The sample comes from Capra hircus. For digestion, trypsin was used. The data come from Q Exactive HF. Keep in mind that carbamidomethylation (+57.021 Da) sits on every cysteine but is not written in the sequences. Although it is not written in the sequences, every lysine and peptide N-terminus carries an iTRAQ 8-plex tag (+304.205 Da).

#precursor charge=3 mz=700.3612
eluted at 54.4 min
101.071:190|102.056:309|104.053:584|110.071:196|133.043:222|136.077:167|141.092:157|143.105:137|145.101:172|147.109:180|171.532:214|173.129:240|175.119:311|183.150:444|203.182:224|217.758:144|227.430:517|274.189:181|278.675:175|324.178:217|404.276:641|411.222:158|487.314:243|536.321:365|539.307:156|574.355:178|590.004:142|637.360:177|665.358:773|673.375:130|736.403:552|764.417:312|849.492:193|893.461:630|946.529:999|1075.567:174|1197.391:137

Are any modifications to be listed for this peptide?
The answer is no.

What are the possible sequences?
VTCVEMEPLAEYVVR - very high

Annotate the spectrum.
102.056 immonium E, 104.053 immonium M, 133.043 immonium C(cam), 136.077 immonium Y, 175.119 y1, 274.189 y2, 324.178 y5-H2O^2+, 404.276 b1, 411.222 internal EPLA, 487.314 b2-H2O, 536.321 y4, 637.360 a3, 665.358 b3, 736.403 y6, 764.417 b4, 849.492 y7, 893.461 b5, 946.529 y8, 1075.567 y9

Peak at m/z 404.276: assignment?
m/z 404.276 is assigned as b1, that is, the first residue (V), charge 1+.

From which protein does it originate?
Receptor-type tyrosine-protein phosphatase kappa (PTPRK, A0A452EB78), residues 1057 to 1071; the same sequence is also encoded elsewhere (other genes: 1).